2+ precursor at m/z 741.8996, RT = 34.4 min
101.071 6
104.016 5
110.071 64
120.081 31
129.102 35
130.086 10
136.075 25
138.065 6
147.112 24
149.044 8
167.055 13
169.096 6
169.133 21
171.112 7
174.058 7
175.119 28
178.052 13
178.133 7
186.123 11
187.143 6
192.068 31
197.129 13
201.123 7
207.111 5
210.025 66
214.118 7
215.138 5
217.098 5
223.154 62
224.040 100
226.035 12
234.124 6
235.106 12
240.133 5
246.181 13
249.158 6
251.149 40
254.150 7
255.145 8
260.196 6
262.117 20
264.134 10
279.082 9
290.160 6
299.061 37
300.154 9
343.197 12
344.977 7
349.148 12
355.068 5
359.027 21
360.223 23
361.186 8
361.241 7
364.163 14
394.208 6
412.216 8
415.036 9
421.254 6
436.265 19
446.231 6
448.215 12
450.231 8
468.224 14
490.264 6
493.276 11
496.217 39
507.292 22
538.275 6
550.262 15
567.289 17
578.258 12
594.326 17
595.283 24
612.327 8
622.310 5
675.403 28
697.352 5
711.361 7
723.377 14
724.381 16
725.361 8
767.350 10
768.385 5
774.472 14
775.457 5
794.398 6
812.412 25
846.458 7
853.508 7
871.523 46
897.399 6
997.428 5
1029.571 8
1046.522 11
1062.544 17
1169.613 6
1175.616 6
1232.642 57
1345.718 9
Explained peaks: y1 (175.119), y8 (846.458), y10 (1062.544), y11 (1175.616), y12 (1232.642), y13 (1345.718), b2 (251.149), b4 (421.254), b3-H2O (290.160), a2 (223.154), immonium H (110.071)
Suggested sequence: HIGLSEASVATLER 90%
Modified residues: none
Theoretical neutral mass: 1481.7838 Da
Matched intensity: 19%
Backbone bonds with an ion: 6 of 13
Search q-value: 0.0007
Observed mass: 1481.785 Da
Stretches of unproven order: S5-E6, A7-E13

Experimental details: Enzyme used for proteolysis: trypsin. MS used: Q Exactive HF.